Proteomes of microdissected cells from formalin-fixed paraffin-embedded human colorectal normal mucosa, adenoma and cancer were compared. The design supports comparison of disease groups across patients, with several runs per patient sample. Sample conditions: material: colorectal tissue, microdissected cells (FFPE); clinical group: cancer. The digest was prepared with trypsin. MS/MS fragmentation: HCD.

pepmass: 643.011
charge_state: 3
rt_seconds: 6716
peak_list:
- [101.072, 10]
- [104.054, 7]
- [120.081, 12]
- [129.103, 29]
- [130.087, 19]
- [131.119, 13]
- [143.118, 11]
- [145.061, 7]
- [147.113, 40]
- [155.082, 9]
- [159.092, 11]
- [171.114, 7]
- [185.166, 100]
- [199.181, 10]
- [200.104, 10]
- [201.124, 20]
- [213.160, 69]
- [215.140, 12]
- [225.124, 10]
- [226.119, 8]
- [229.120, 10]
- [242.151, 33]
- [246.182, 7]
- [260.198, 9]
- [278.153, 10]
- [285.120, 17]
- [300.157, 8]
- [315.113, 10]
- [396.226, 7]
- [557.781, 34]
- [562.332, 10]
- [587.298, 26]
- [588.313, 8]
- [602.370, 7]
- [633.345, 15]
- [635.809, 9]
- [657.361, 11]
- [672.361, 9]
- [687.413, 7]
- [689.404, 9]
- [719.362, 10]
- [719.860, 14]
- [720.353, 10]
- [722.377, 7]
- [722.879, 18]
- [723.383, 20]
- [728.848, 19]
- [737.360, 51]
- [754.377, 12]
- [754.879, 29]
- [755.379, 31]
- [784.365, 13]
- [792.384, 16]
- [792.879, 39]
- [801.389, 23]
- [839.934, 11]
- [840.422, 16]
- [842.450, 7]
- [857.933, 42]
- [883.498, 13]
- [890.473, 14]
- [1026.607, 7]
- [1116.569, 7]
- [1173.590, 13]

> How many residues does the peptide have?
Peptide length = 17 residues.

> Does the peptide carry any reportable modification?
No, there is none to report.

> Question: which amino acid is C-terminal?
It is lysine (K).

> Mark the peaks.
y1 = 147.113 | y2 = 260.198 | y5 = 602.370 | y8 = 890.473 | y10 = 1116.569 | y11 = 1173.590 | y11²⁺ = 587.298 | y13²⁺ = 737.360 | y14²⁺ = 801.389 | y15²⁺ = 857.933 | b2 = 213.160 | y1-H2O = 129.103 | y1-NH3 = 130.087 | y12-NH3²⁺ = 635.809 | y13-NH3²⁺ = 728.848 | y14-H2O²⁺ = 792.384 | y14-NH3²⁺ = 792.879 | a2 = 185.166 | internal SG = 145.061 | internal GP = 155.082 | internal IQ = 242.151 | imm(Q) = 101.072 | imm(W) = 159.092

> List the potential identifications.
VIIQWNGPESNSGERLK
Conf.: 99%

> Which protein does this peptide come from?
Advillin (AVIL, O75366), residues 170 to 186.

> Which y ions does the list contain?
y1, y2, y5, y8, y10, y11, y13, y14 and y15.